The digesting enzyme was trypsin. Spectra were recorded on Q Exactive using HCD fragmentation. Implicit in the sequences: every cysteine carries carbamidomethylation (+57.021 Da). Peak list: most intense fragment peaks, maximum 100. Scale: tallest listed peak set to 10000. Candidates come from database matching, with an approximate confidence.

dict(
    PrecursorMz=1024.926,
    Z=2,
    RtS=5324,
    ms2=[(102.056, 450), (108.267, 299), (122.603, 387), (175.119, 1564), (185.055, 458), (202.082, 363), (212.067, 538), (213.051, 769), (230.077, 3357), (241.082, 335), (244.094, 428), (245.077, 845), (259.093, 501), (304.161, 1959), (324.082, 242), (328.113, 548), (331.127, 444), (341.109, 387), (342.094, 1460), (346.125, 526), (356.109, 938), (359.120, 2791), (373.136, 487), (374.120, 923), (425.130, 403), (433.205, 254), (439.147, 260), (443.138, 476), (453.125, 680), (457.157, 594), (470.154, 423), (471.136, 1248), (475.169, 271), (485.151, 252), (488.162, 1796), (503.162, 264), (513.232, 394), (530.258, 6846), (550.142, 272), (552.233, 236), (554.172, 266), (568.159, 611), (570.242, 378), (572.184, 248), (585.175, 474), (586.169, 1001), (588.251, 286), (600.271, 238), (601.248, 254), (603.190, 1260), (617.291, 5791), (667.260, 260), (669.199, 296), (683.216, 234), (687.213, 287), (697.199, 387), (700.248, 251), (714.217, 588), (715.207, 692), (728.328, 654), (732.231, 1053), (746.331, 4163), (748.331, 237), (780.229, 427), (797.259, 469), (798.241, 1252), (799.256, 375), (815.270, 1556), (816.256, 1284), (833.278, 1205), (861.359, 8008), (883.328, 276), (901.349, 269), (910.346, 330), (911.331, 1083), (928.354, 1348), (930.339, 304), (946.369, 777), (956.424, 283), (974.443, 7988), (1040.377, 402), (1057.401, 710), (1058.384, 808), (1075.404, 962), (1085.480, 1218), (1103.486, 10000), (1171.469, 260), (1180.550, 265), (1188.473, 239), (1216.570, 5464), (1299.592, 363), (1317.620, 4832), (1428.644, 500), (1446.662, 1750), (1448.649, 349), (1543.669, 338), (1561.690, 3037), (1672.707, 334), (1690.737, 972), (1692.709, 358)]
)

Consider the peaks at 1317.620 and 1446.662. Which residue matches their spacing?
The difference is 129.042, which corresponds to glutamate (E), residue mass 129.043.

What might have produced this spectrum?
{"DNEEDETLELDESPEER": "secure, 99%"}

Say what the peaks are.
175.119: y1+, 304.161: y2+, 433.205: y3+, 530.258: y4+, 617.291: y5+, 746.331: y6+, 861.359: y7+, 974.443: y8+, 1103.486: y9+, 1216.570: y10+, 1317.620: y11+, 1446.662: y12+, 1561.690: y13+, 1690.737: y14+, 230.077: b2+, 359.120: b3+, 488.162: b4+, 603.190: b5+, 732.231: b6+, 833.278: b7+, 946.369: b8+, 1075.404: b9+, 513.232: y4-NH3+, 728.328: y6-H2O+, 956.424: y8-H2O+, 1085.480: y9-H2O+, 1428.644: y12-H2O+, 1543.669: y13-H2O+, 1672.707: y14-H2O+, 212.067: b2-H2O+, 213.051: b2-NH3+, 341.109: b3-H2O+, 342.094: b3-NH3+, 470.154: b4-H2O+, 471.136: b4-NH3+, 585.175: b5-H2O+, 586.169: b5-NH3+, 714.217: b6-H2O+, 715.207: b6-NH3+, 815.270: b7-H2O+, 816.256: b7-NH3+, 928.354: b8-H2O+, 1057.401: b9-H2O+, 1058.384: b9-NH3+, 1171.469: b10-NH3+, 202.082: a2+, 331.127: a3+, 241.082: internal EE-H2O, 244.094: internal NE, 245.077: internal ED, 259.093: internal EE, 328.113: internal DET-H2O, 346.125: internal DET, 356.109: internal EED-H2O, 373.136: internal NEE, 374.120: internal EED, 475.169: internal EDET, 503.162: internal EEDE, 102.056: imm. E

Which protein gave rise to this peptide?
WD repeat-containing protein 3 (WDR3, A0A8V0ZP70, Gallus gallus), residues 247 to 263; number of other genes with the same peptide: 1.

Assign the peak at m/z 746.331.
The annotation at m/z 746.331 is y6+, which stands for the last 6 residues (ESPEER), charge 1+.

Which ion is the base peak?
m/z 1103.486 is assigned as y9+, that is, the last 9 residues (ELDESPEER), charge 1+.

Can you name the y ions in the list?
y1, y2, y3, y4, y5, y6, y7, y8, y9, y10, y11, y12, y13 and y14.